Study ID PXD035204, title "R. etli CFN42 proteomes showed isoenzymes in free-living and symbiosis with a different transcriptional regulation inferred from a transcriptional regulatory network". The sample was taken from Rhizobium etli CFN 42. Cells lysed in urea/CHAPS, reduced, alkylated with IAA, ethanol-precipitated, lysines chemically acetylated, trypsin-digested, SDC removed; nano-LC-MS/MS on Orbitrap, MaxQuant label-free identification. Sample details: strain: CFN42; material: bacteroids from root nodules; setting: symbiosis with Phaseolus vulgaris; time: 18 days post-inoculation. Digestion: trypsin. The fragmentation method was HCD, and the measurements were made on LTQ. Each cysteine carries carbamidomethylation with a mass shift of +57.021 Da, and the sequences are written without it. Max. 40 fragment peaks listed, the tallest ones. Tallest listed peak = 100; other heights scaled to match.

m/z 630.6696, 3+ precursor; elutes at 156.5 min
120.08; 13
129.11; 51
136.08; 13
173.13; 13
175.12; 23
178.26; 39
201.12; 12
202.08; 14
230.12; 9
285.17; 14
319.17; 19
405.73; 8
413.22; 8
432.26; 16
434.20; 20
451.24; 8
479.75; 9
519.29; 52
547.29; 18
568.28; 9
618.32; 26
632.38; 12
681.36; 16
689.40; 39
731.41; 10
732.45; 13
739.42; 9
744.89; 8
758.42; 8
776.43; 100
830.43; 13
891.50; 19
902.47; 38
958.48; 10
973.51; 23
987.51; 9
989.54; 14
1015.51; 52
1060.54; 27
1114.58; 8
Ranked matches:
* VPVFGLGCAGGVSGLSIGSR	99%
Mods: only the fixed ones
Theoretical neutral mass: 1888.9829 Da
Error: +2.1 ppm
Intensity explained: 50%
Bond coverage: 11 of 19
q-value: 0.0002
Protein: Probable chalcone synthase protein (RHE_PD00024, Q8KKV3)
Position in protein: 135-154
Taxon: Rhizobium etli
Observed mass: 1888.987 Da
Order not fixed by the main ion series: V1-C8, G18-S19
What each peak is: 776.43 y(8) | 519.29 y(5) | 1015.51 b(11) | 689.40 y(7) | 175.12 y(1) | 319.17 y(3) | 432.26 y(4) | 989.54 y(11) | 830.43 b(8) | 173.13 internal LS-CO | 120.08 imm F | 201.12 internal LS | 632.38 y(6) | 958.48 b(10) | 987.51 a(11) | 758.42 y(8)-H2O | 1114.58 b(12)